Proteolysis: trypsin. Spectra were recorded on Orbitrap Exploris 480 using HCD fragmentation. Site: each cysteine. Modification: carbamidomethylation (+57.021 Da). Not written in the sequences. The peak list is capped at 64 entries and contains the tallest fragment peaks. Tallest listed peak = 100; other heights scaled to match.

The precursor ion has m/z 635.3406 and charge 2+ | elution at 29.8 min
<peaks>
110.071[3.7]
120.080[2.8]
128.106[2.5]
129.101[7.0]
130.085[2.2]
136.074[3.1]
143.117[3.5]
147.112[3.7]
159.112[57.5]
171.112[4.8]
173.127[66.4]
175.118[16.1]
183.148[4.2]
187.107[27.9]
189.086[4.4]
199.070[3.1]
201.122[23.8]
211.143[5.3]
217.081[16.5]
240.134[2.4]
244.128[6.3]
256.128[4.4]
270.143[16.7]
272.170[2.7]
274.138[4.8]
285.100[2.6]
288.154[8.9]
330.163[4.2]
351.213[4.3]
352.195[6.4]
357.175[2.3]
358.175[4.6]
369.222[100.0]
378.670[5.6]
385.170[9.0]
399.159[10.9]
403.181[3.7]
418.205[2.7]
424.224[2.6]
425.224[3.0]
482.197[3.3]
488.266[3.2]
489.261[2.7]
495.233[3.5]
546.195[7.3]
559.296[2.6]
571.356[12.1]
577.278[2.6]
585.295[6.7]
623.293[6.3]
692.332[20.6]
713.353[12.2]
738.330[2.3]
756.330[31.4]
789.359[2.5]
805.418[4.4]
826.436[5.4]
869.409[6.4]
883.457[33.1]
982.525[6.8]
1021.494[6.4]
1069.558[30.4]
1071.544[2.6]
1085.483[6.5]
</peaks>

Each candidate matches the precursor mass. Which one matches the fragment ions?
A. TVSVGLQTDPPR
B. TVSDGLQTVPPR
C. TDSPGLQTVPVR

The answer is A. Looking at matched b and y ions, we get 11 for A, 8 for B and 3 for C.

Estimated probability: 99%
Fragment matches: {"y1": 175.118, "y2": 272.170, "y3": 369.222, "y5": 585.295, "y6": 713.353, "y7": 826.436, "y8": 883.457, "y9": 982.525, "y10": 1069.558, "b2": 201.122, "b3": 288.154, "y3-H2O": 351.213, "y3-NH3": 352.195, "b3-H2O": 270.143, "a2": 173.127, "GL-CO internal": 143.117, "VS-CO internal": 159.112, "GL internal": 171.112, "VS internal": 187.107, "TD-CO internal": 189.086, "TD-H2O internal": 199.070, "TD internal": 217.081, "SVG internal": 244.128}